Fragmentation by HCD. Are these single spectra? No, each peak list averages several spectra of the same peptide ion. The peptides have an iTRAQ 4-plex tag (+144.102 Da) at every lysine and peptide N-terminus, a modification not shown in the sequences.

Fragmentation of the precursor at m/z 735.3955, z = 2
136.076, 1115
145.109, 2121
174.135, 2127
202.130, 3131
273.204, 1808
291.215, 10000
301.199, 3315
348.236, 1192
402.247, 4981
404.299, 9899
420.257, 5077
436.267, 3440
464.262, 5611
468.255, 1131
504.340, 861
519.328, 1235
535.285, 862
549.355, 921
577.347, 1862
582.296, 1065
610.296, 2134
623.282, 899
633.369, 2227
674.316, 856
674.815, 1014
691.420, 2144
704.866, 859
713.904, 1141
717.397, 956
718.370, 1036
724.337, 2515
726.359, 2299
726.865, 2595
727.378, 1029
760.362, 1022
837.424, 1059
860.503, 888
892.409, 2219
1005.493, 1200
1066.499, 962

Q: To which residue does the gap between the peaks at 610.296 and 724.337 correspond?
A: Subtraction gives 114.041, which matches the residue mass of asparagine (N) (114.043).

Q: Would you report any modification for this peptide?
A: None.

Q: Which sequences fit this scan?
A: STYNNINDIK 99%

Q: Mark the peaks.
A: y1 at 291.215 | y2 at 404.299 | y3 at 519.328 | y4 at 633.369 | y6 at 860.503 | b4 at 610.296 | b5 at 724.337 | b6 at 837.424 | b8 at 1066.499 | y1-H2O at 273.204 | a3 at 468.255 | a4 at 582.296 | imm(Y) at 136.076 | whole tag at 145.109

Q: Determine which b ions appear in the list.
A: b4, b5, b6 and b8.

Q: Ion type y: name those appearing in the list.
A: y1, y2, y3, y4 and y6.